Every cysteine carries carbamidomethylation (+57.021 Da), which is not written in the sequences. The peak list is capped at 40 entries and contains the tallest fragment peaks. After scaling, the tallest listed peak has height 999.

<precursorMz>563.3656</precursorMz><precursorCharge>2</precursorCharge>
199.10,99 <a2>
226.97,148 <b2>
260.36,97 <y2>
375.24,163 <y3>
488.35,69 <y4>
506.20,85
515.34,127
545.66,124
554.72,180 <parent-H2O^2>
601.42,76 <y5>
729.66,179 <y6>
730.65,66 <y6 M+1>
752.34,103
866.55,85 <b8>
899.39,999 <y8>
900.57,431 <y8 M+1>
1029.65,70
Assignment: LIGLQLLDLK
Match confidence: firm, 99%
Modified residues: none; Elemental formula: C53H96N12O14; Theoretical neutral mass: 1124.7169 Da; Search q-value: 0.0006

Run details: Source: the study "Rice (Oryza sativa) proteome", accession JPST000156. Sample species: Oryza sativa. The sample was digested using trypsin. Analysis was carried out on LTQ Orbitrap. Fragment m/z values are accurate only to about 0.5.